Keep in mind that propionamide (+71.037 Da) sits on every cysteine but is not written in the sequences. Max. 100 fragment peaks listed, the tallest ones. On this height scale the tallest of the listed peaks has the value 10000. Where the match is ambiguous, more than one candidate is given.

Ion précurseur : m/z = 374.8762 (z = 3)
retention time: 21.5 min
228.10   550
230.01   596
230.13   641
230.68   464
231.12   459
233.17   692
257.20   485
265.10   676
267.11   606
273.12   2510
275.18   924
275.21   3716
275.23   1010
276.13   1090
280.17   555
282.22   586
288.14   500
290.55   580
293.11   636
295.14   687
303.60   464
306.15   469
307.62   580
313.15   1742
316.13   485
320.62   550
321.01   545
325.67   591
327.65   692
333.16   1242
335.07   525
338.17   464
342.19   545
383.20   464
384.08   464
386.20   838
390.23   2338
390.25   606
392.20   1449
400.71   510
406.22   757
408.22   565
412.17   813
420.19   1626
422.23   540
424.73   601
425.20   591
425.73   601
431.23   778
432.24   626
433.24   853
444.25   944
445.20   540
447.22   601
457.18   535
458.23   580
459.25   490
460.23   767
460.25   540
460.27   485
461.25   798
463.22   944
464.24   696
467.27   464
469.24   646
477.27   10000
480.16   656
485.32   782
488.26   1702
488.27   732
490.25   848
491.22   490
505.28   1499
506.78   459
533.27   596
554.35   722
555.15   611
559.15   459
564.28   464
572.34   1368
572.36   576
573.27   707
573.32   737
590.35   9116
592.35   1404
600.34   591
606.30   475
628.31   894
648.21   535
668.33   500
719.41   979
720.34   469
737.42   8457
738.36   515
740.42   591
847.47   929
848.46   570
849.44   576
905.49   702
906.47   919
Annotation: 275.21 [y2 +KK], 390.23 [y3 +D], 477.27 [y4 +S], 590.35 [y5 +L], 737.42 [y6 +F], 433.24 [y7²⁺ +Q], 386.20 [b4], 533.27 [b5 +F], 459.25 [y4-H2O], 460.23 [y4-NH3], 230.13 [y4-H2O²⁺], 572.34 [y5-H2O], 573.32 [y5-NH3], 719.41 [y6-H2O], 847.47 [y7-H2O], 848.46 [y7-NH3], 424.73 [y7-NH3²⁺], 905.49 [y8-NH3], 505.28 [a5], 273.12 [int. SGQ], 276.13 [int. QF], 333.16 [int. GQF], 420.19 [int. SGQF], 463.22 [int. FLSD]
Best hit: ISGQFLSDKK (0.99)
Elemental formula: C50H83N13O16
Mass error: -1.2 ppm
Matched intensity: 51%
Bonds covered: 6 of 9
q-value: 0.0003
Specificity: one end was not made by the enzyme
Residues whose order the peaks leave open: I1-G3

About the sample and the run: The sample is from Homo sapiens. Sample details: material: cerebral cortex; clinical group: chronic traumatic encephalopathy; extract: sarkosyl-insoluble fraction. The digest was prepared with trypsin. Spectrometer: timsTOF Pro.